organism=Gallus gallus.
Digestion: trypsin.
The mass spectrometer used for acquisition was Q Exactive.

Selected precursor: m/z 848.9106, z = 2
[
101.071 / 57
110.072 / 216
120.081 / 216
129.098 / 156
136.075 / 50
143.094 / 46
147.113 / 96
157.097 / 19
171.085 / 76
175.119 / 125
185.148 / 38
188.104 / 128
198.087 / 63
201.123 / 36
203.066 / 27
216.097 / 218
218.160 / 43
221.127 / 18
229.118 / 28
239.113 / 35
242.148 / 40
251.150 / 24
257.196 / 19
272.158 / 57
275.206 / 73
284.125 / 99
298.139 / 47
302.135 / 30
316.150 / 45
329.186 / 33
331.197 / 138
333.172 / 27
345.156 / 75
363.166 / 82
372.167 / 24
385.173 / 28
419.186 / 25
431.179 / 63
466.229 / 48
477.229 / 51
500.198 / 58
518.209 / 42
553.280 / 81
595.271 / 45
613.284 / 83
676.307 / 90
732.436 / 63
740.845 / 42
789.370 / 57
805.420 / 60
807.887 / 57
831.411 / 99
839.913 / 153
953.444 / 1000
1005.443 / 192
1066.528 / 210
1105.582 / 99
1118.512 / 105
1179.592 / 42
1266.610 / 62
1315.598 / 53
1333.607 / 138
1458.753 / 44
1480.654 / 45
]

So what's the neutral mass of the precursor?
Computed: 1695.807 Da. Method: (m/z − 1.00728) × 2.

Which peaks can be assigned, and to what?
y1 +R = 175.119, y5 = 553.280, y9 = 953.444, y9++ = 477.229, y10 +L = 1066.528, b2 +DS = 203.066, b3 +V = 302.135, b4 +E = 431.179, b5 +S = 518.209, b3-H2O = 284.125, b5-H2O = 500.198, b6-H2O = 613.284, precursor-H2O++ = 839.913, int SL = 201.123, int VE = 229.118, int SVE-H2O = 298.139, int SVE = 316.150, Imm-H = 110.072

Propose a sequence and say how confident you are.
1. DSVESLLPSTDSHGPR - confident